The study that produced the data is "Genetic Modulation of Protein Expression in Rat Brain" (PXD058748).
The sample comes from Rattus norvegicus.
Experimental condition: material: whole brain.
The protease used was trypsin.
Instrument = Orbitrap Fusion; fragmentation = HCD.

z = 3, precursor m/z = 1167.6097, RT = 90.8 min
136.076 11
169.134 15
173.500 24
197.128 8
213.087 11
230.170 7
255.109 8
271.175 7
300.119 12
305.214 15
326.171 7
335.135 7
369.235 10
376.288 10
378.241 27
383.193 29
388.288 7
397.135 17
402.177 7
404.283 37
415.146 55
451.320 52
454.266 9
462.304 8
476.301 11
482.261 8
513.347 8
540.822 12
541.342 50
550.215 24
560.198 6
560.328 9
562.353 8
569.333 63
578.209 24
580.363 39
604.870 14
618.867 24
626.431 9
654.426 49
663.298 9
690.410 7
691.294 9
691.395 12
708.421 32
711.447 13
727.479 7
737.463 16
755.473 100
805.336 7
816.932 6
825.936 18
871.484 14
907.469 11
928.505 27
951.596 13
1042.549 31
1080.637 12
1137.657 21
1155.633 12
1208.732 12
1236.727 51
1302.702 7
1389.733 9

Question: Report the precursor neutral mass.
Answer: Subtract 1.00728 from the m/z and multiply the result by 3: 3499.807 Da.

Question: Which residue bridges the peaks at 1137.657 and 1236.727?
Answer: Observed difference: 99.070. Matching residue: valine (V). Residue mass: 99.068.

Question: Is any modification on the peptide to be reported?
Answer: Yes: a TMTpro tag on the N-terminus and a TMTpro tag on K26.

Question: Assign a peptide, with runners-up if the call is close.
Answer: (+304.21)-VHLTPVEGVPDSDYINASFINGYQEK(+304.21) [99%]

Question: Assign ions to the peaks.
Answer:
b4+ 755.473
b8++ 569.333
int(PDSD) 415.146
y1+ 451.320
b9+ 1236.727
b2+ 541.342
b3+ 654.426
y2+ 580.363
b1+ 404.283
y3+ 708.421
y6+ 1042.549
int(PVEG) 383.193
y5+ 928.505
b4++ 378.241
int(PDSDY) 578.209
b9++ 618.867
b8+ 1137.657
b13++ 825.936
b4-H2O+ 737.463
int(PV-CO) 169.134
intact tag 305.214
y4+ 871.484
b6+ 951.596
b7+ 1080.637
int(PDS) 300.119
b7++ 540.822
y3-NH3+ 691.395
a9+ 1208.732
y7+ 1155.633
int(PD) 213.087
imm. Y 136.076
b6++ 476.301
b14++ 907.469
a1+ 376.288
b4-H2O++ 369.235
a3+ 626.431
y9+ 1389.733
int(PDSDYI) 691.294
b8-H2O++ 560.328
a2+ 513.347
int(PV) 197.128
y2-H2O+ 562.353
int(PVEGV) 482.261
y8+ 1302.702
b2++ 271.175
int(PVE) 326.171
y3-H2O+ 690.410
int(NGY) 335.135
a4+ 727.479
b13-H2O++ 816.932

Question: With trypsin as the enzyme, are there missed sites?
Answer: Missed sites: 0.

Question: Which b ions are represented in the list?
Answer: b1, b2, b3, b4, b6, b7, b8, b9, b13 and b14.

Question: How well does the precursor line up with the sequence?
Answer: Calc. m/z 1167.6113, error -1.4 ppm.

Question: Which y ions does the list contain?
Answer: y1, y2, y3, y4, y5, y6, y7, y8 and y9.